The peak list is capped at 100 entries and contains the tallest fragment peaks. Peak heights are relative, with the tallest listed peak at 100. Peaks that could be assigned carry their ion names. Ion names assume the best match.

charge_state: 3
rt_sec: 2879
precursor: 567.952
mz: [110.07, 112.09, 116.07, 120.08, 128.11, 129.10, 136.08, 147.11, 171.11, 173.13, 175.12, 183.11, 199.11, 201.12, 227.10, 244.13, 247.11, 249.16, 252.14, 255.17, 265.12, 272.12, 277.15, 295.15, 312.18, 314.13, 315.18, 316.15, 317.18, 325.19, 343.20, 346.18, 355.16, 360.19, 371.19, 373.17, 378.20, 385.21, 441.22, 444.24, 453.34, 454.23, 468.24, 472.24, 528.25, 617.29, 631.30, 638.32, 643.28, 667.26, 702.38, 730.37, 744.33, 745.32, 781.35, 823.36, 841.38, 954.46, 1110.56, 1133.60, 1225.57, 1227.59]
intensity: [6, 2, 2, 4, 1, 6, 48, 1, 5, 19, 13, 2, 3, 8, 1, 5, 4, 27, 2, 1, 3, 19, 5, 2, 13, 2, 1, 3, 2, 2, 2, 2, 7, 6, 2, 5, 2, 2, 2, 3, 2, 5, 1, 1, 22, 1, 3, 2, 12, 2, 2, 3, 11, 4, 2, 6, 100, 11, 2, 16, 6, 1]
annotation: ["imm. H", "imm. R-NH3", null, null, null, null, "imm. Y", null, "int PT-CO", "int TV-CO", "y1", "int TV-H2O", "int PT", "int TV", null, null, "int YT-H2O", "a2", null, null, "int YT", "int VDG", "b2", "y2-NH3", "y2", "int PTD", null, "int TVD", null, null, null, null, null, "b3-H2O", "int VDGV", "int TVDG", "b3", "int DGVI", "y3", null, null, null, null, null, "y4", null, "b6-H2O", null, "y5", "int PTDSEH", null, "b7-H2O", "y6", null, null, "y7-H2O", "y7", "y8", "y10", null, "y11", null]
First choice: LYTVDGVIPTDSEHR
Conf.: very high, 99%
Other possibilities: none in contention
Chemical formula: C74H116N20O26
Calculated mass: 1700.8370 Da
Precursor neutral mass: 1700.834 Da
Order taken from the database: L1-Y2, G6-V7

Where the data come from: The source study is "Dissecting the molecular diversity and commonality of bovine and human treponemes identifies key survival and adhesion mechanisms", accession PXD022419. For digestion, trypsin was used. Acquired on Q Exactive.